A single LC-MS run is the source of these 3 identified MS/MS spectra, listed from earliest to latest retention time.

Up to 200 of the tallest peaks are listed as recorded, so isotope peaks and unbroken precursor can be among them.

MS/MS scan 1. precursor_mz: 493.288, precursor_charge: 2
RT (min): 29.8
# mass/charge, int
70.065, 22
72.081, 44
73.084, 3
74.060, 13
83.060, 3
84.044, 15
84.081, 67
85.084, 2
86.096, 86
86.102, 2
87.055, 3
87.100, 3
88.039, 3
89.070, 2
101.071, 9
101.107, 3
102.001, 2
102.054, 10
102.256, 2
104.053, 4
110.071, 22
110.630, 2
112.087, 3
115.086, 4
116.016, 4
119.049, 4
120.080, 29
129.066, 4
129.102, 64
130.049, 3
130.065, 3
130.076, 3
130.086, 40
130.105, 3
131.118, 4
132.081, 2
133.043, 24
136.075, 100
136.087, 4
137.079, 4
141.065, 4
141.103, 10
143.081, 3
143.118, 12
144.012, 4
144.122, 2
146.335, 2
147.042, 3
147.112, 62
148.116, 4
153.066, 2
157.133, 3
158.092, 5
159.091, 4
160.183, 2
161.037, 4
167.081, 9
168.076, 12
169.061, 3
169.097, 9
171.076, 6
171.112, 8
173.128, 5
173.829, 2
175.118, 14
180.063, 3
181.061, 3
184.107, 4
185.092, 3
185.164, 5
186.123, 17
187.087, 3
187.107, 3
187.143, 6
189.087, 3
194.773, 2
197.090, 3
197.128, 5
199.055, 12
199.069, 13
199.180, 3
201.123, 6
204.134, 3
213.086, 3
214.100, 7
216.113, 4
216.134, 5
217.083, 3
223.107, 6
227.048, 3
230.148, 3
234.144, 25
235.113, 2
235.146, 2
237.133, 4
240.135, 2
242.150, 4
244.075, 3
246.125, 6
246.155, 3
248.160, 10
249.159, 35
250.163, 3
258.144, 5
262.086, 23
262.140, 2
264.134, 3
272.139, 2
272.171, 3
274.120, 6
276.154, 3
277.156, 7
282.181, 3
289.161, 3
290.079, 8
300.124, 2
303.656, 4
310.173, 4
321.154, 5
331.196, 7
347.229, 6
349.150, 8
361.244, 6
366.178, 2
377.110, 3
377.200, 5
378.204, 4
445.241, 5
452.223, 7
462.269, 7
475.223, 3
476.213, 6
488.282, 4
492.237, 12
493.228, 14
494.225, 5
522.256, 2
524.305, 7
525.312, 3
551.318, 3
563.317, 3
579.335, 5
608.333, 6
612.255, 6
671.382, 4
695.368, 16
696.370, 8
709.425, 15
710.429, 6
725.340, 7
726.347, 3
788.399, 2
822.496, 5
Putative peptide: YLK(cam)YLTK
Assignment confidence: 90%
Elemental formula: C48H76N10O12; Residues whose order the peaks leave open: none
What each peak is: 147.112 y1, 248.160 y2, 361.244 y3, 524.305 y4, 709.425 y5, 822.496 y6, 277.156 b2, 462.269 b3, 129.102 y1-H2O, 130.086 y1-NH3, 230.148 y2-H2O, 445.241 b3-NH3, 249.159 a2, 378.204 internal-YLT, 563.317 internal-K(cam)YLT, 74.060 imm T, 84.081 imm K-NH3, 86.096 imm L/I, 101.107 imm K, 136.075 imm Y, 85.084 imm K-NH3 isotope, 87.100 imm L/I isotope, 137.079 imm Y isotope, 148.116 y1 isotope, 250.163 a2 isotope, 525.312 y4 isotope, 710.429 y5 isotope

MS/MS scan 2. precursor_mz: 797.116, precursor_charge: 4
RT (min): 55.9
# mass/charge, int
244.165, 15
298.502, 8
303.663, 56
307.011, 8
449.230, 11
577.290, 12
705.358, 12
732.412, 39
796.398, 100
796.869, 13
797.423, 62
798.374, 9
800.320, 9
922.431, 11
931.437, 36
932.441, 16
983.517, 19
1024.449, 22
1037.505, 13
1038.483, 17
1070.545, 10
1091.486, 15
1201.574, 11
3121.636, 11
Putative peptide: IVGTHNTANEVFHC(cam)VHFEC(cam)PEQQSSQK picked at isotope +2
Assignment confidence: 90%
Elemental formula: C135H203N41O45S2; Taxon: Homo sapiens; Residues whose order the peaks leave open: I1-E10, F12-E18, P20-E21, S24-K27
What each peak is: 449.230 y4, 577.290 y5, 705.358 y6, 931.437 y8, 1091.486 y9, 1024.449 y16^2+, 1037.505 b10, 1038.483 b18-NH3^2+, 932.441 y8 isotope

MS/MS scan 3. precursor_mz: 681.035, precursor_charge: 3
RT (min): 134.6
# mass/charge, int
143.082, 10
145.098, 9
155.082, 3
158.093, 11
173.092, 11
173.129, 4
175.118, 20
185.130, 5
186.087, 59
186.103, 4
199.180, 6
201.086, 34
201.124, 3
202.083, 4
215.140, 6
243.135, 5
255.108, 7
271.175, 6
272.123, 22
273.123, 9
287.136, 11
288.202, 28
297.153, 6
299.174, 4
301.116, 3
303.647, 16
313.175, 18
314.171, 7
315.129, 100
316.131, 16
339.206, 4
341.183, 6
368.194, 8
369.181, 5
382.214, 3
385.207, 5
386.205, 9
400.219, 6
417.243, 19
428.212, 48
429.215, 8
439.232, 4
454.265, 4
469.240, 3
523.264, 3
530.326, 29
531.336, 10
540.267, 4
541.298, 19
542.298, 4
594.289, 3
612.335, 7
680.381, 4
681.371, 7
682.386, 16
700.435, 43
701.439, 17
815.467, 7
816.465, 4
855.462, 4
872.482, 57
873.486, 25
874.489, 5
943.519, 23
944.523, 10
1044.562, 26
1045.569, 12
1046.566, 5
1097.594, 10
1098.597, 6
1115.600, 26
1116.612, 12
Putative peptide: (carb)-AAELIANSLATAGDGLIELR
Assignment confidence: 90%
Elemental formula: C87H149N25O31; Taxon: Homo sapiens; Residues whose order the peaks leave open: A1-A2, N7-L9, G15-L16
What each peak is: 175.118 y1, 288.202 y2, 417.243 y3, 530.326 y4, 700.435 y6, 815.467 y7, 872.482 y8, 943.519 y9, 1044.562 y10, 1115.600 y11, 186.087 b2, 315.129 b3, 428.212 b4, 541.298 b5, 612.335 b6, 271.175 y2-NH3, 400.219 y3-NH3, 855.462 y8-NH3, 1097.594 y11-H2O, 158.093 a2, 287.136 a3, 145.098 internal-AT-CO, 155.082 internal-AT-H2O, 173.092 internal-AT, 173.129 internal-SL-CO, 185.130 internal-IA, 201.086 internal-AE, 201.124 internal-SL, 202.083 internal-NS, 215.140 internal-EL-CO, 243.135 internal-EL, 301.116 internal-AGDG, 314.171 internal-AEL, 386.205 internal-IANS, 316.131 b3 isotope, 429.215 b4 isotope, 542.298 b5 isotope, 701.439 y6 isotope, 816.465 y7 isotope, 873.486 y8 isotope, 874.489 y8 2nd isotope, 944.523 y9 isotope, 1045.569 y10 isotope, 1046.566 y10 2nd isotope, 1098.597 y11-H2O isotope, 1116.612 y11 isotope

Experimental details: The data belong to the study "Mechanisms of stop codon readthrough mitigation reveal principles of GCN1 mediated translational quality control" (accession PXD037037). The study covers Caenorhabditis elegans and Homo sapiens. Proteins were subjected to digestion with trypsin. Precursors were fragmented using HCD; instrument: Q Exactive HF.